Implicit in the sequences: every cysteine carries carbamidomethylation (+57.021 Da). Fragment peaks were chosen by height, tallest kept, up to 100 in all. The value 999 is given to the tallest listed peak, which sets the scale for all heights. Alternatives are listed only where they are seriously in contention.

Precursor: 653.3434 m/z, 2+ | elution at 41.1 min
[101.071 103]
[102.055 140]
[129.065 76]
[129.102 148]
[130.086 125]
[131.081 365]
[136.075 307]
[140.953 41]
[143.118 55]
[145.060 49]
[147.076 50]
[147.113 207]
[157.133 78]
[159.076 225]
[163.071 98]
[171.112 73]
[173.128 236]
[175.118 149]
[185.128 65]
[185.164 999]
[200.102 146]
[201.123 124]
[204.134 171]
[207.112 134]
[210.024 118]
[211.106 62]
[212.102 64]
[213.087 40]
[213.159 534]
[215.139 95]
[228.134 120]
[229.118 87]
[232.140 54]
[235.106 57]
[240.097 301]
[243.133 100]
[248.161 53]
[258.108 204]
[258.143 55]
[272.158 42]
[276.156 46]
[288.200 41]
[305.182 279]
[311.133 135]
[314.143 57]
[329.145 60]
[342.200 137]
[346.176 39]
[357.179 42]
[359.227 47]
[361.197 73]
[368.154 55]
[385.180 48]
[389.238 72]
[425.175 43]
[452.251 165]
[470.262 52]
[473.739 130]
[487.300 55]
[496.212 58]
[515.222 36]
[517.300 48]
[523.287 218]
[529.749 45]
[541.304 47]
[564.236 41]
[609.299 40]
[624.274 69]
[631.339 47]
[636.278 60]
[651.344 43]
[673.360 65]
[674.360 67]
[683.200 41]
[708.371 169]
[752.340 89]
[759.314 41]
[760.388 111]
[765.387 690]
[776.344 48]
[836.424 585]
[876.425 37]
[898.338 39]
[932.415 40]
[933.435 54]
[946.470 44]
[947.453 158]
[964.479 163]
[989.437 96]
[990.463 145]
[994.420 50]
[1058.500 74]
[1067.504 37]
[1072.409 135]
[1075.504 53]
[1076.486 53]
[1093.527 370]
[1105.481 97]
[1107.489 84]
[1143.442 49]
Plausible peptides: {"LVEQAGGQAFTGK": "99%"}
Mods: none | Formula: C57H92N16O19 | Mass error: -0.2 ppm | Intensity explained: 63% | Protein: Fructose-1,6-bisphosphatase, cytosolic (AXG93_4491s1030, A0A176WS00) | Location: 290-302 | Organism: Marchantia polymorpha | Measured neutral mass: 1304.672 Da | Specificity: one end was not made by the enzyme | Residues whose order the peaks leave open: L1-V2
Assigned peaks:
ion	m/z
a2	185.164
y8	765.387
y9	836.424
b2	213.159
y11	1093.527
TG-CO internal	131.081
EQ-H2O internal	240.097
y3	305.182
TG internal	159.076
y5	523.287
y1	147.113
EQ internal	258.108
y2	204.134
y7	708.371
y4	452.251
y10	964.479
y10-NH3	947.453
y1-H2O	129.102
QA internal	200.102
immonium E	102.055
b3	342.200
EQA-H2O internal	311.133
y10-H2O 2+	473.739
y1-NH3	130.086
VE-CO internal	201.123
immonium Q	101.071
VE internal	229.118
AG internal	129.065
VE-H2O internal	211.106
EQA internal	329.145
QAGG internal	314.143
y11-NH3	1076.486
y11-H2O	1075.504
b4	470.262
b5	541.304
y10-H2O	946.470
y6	651.344
VEQ internal	357.179
y7-NH3 2+	346.176

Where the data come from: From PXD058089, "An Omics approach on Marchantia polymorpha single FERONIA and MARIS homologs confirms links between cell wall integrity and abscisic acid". In terms of species, the sample is from Marchantia polymorpha. Sample details: run type: fraction series; material: thallus with rhizoids; pooled conditions: Tak-1, Tak-2, Mpfer-1, Mpmri-1; extract: strong cation exchange fractionation; fraction: SCX fraction 5. The peptides come from proteins digested with trypsin. Acquired on Q Exactive Plus with HCD.